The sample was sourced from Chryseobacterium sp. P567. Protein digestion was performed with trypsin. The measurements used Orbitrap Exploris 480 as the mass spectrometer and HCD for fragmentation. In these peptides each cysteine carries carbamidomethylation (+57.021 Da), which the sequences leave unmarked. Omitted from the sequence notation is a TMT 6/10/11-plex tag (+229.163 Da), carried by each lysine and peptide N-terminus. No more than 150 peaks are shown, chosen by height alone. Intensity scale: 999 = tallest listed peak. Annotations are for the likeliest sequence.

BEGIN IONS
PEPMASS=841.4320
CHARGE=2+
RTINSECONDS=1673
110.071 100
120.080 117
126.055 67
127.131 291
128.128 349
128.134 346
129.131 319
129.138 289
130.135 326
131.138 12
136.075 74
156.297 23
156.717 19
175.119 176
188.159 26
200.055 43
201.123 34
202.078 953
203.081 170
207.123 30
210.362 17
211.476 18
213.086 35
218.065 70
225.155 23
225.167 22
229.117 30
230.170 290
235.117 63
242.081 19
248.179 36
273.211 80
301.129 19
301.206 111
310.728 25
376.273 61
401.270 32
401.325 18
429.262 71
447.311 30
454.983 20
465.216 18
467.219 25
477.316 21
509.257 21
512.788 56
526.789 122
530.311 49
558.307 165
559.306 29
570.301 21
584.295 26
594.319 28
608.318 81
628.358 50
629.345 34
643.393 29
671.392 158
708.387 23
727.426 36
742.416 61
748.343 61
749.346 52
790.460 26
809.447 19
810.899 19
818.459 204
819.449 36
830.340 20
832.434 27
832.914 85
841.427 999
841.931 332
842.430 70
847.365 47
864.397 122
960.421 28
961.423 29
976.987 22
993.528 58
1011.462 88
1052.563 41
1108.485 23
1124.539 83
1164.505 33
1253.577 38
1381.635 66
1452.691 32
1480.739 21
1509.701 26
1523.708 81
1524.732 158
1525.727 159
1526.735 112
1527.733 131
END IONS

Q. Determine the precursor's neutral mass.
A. First m/z − 1.00728, then × 2: 1680.849 Da.

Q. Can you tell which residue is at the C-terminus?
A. Arginine, symbol R.

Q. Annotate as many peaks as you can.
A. {"175.119": "y(1) +R", "467.219": "y(3) +YE", "864.397": "y(6) +PHY", "1011.462": "y(7) +F", "1124.539": "y(8) +I", "1253.577": "y(9) +E", "1381.635": "y(10) +Q", "301.206": "b(1) +A", "429.262": "b(2) +Q", "558.307": "b(3) +E", "671.392": "b(4) +I", "818.459": "b(5) +F", "1052.563": "b(7) +PH", "526.789": "b(7)++", "608.318": "b(8)++ +Y", "847.365": "y(6)-NH3", "273.211": "a(1)", "401.270": "a(2)", "530.311": "a(3)", "643.393": "a(4)", "790.460": "a(5)", "832.434": "parent-H2O++", "832.914": "parent-NH3++", "841.427": "parent++", "207.123": "int PH-CO", "235.117": "int PH", "301.129": "int HY", "110.071": "Imm-H", "120.080": "Imm-F", "136.075": "Imm-Y", "230.170": "tag ion", "127.131": "tag reporter", "128.128": "tag reporter", "128.134": "tag reporter", "129.131": "tag reporter", "129.138": "tag reporter", "130.135": "tag reporter", "131.138": "tag reporter", "559.306": "b(3) isotope", "841.931": "parent++ isotope", "842.430": "parent++ 2nd isotope"}

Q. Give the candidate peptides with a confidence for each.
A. AQEIFPHYYER (high, 99%)

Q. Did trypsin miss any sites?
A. Zero missed sites.

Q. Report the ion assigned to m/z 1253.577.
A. The ion observed at m/z 1253.577 is y(9). It represents the last 9 residues (EIFPHYYER), charge 1+.

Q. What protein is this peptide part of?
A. GAF domain-containing protein (EU348_14140, A0A411DPN5, Chryseobacterium indologenes), residues 589 to 599.

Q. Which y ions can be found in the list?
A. y1, y3, y6, y7, y8, y9 and y10.